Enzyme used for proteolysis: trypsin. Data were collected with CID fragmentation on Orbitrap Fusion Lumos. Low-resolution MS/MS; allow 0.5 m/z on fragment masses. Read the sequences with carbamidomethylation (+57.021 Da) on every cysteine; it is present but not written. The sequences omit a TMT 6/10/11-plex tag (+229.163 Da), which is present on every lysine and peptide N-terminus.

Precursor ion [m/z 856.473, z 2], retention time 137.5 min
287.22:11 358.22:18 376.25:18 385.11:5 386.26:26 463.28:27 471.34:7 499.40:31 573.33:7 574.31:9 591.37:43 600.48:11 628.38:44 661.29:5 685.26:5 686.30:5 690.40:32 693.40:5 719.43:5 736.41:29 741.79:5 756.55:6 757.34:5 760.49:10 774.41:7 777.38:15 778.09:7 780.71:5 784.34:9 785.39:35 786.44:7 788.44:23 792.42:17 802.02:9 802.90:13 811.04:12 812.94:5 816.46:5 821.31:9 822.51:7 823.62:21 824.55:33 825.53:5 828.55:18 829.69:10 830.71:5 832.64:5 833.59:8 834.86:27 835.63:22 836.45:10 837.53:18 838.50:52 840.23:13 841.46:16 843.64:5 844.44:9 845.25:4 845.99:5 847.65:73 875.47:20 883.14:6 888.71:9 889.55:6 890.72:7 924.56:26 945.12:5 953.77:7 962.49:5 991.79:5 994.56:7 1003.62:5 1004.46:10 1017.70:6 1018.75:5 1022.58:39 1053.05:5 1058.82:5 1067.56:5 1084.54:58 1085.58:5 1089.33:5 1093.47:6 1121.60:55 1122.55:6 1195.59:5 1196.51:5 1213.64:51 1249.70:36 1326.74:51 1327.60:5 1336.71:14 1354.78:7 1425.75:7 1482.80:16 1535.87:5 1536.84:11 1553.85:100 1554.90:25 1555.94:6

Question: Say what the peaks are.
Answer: precursor-H2O^2+ = 847.65; y7 = 1084.54; b8 = 1121.60; y8 = 1213.64; y9 = 1326.74; b4 = 628.38; y3 = 591.37; b7 = 1022.58; b9 = 1249.70; y4 = 690.40; b3 = 499.40; y2 = 463.28; b2 = 386.26; y6 = 924.56; b5 = 788.44; b6 = 875.47; y5 = 837.53; y1 = 376.25; a2 or y1-H2O = 358.22; b10 = 1336.71; b1 = 287.22; a4 = 600.48; a5 = 760.49; b7-H2O = 1004.46; y3-NH3 = 574.31; a7 = 994.56; y3-H2O = 573.33; a3 = 471.34; y10 = 1425.75; b8 isotope = 1122.55; y8-H2O = 1195.59; y7 isotope = 1085.58; y9 isotope = 1327.60; y7-NH3 = 1067.56

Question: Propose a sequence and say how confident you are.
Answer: GVIECSFVQSK
Confidence: confident, 99%

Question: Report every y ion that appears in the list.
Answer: y1, y2, y3, y4, y5, y6, y7, y8, y9 and y10.

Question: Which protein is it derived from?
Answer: Malate dehydrogenase, mitochondrial (Mdh2, P04636), residues 271 to 281; number of other genes with the same peptide: 1.